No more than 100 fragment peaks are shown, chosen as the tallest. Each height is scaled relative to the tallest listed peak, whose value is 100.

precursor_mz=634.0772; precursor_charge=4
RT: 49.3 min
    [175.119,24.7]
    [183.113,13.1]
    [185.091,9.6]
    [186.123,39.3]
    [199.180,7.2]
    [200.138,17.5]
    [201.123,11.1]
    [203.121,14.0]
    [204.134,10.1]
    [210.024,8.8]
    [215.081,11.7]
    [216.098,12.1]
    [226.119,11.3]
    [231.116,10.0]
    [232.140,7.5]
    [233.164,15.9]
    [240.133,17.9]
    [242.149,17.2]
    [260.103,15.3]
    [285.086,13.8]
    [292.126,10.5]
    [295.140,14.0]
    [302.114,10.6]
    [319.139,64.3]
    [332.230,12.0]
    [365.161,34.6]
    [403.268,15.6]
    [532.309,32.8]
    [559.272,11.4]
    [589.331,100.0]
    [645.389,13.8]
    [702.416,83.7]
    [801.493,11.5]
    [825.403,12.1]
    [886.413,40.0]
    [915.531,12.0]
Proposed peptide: NGFIQSLKDDPSQSTNVLGEAK(cam)K
Assignment confidence: 30%
Competing matches: NGFIQSLKDDPSQSTNVLGEAKK(cam), probability 10%; anything else, probability 60%
The site of the modification is ambiguous.
Interpreted peaks (top candidate): 183.113 internal SL-H2O; 185.091 internal PS; 201.123 internal SL; 216.098 internal QS; 242.149 internal IQ; 302.114 b3-NH3; 319.139 b3; 332.230 y2; 403.268 y3; 532.309 y4; 589.331 y5; 702.416 y6; 801.493 y7; 915.531 y8

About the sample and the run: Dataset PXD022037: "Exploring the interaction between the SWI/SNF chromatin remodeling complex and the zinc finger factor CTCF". Species sampled: Homo sapiens. Conditions of this sample: strain: WiT49; material: cell lysate immunoprecipitate; genotype: CTCF overexpression; treatment: anti-CTCF immunoprecipitation; lysate pretreatment: Benzonase. The protease here was trypsin. Data were collected with HCD fragmentation on Q Exactive HF.